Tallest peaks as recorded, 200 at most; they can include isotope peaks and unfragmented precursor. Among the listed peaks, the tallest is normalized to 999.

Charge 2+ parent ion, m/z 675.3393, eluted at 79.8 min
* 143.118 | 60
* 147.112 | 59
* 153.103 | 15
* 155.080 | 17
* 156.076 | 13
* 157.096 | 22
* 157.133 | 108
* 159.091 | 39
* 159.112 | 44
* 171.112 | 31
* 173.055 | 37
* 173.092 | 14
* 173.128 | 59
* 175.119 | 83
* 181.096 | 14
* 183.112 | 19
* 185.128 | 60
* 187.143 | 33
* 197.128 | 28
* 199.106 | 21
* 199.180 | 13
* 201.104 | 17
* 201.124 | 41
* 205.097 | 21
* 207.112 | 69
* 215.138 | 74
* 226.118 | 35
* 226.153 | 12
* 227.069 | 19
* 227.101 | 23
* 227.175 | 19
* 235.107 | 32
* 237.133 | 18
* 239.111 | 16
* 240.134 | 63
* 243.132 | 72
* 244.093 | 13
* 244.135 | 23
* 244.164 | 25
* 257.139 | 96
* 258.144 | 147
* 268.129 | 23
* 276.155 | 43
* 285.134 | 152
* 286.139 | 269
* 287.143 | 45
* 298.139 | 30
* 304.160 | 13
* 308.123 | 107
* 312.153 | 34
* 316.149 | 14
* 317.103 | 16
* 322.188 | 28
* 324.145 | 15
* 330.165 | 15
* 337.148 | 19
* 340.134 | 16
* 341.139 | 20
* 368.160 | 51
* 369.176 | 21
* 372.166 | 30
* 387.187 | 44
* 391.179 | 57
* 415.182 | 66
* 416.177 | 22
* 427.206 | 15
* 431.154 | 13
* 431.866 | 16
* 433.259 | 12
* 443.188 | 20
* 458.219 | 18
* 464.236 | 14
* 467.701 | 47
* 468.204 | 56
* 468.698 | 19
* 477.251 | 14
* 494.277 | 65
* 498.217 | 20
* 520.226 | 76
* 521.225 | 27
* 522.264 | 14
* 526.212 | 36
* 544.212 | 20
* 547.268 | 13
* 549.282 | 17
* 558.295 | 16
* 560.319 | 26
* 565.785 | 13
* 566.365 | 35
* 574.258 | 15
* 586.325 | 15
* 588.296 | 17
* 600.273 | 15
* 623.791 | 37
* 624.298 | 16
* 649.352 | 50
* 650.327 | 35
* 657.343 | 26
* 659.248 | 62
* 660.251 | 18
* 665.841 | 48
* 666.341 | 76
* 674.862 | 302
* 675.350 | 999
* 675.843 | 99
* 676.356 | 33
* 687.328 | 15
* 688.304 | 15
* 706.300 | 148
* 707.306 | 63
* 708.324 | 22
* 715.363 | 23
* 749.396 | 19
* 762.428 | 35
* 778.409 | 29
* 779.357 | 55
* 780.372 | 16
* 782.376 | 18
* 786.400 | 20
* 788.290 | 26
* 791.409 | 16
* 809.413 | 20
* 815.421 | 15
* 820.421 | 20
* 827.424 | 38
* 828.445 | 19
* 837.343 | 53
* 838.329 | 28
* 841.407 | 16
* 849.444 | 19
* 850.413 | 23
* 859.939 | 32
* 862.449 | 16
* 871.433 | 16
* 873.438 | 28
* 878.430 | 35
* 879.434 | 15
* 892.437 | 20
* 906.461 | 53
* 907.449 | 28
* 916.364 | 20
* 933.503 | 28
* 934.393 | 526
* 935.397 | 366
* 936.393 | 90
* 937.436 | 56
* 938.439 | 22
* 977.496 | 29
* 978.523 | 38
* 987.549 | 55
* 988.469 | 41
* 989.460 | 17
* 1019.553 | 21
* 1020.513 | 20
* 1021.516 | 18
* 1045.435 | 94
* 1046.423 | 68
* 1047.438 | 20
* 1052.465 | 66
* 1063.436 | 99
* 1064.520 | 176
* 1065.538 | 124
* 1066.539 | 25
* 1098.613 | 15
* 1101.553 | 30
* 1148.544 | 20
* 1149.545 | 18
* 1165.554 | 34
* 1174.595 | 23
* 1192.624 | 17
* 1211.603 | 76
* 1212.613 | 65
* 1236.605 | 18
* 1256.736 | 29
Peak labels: y1 +R = 175.12, y4 +NLM(ox) = 549.28, y5 +T = 650.33, y7 +AE = 850.41, y8 +S = 937.44, y9 +D = 1052.47, y10 +L = 1165.55, b2 +AI = 185.13, y5-CH4SO = 586.33, y8-CH4SO = 873.44, y9-CH4SO = 988.47, y10-CH4SO = 1101.55, a2 = 157.13, p-H2O²⁺ = 666.34, y8+i = 938.44
Peptide matches:
  AILDSAETNLM(ox)R (confidence 90%)
Mods: oxidation on M11
Elemental formula: C55H96N16O21S
Error: -1.2 ppm
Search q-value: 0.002
Source protein: E3 ubiquitin/ISG15 ligase TRIM25 (Trim25, A0A8C2M594)
Precursor neutral mass: 1348.664 Da
Residues whose order the peaks leave open: A1-I2, A6-E7, N9-M11
Likely also present: DGIEPMWEDEK (2+, m/z 674.78): y1 = 147.11, b2 = 173.06, y2 = 276.16, b3 = 286.14, y3 = 391.18, b4 = 415.18, y4 = 520.23, y5 = 706.30, y6 = 837.34, y7 = 934.39, y8 = 1063.44

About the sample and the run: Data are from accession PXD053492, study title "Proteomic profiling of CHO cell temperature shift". Sampled organism(s): Cricetulus griseus. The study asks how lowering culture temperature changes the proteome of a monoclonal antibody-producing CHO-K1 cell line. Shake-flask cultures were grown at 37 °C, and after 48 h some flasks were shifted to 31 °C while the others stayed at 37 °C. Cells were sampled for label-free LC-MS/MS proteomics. Experimental condition: strain: CHO-K1 (monoclonal antibody producing); material: cells; medium: SFM-II; treatment: temperature shift to 31 °C. The digesting enzyme was trypsin. Mass spectrometer Orbitrap Eclipse, fragmentation HCD.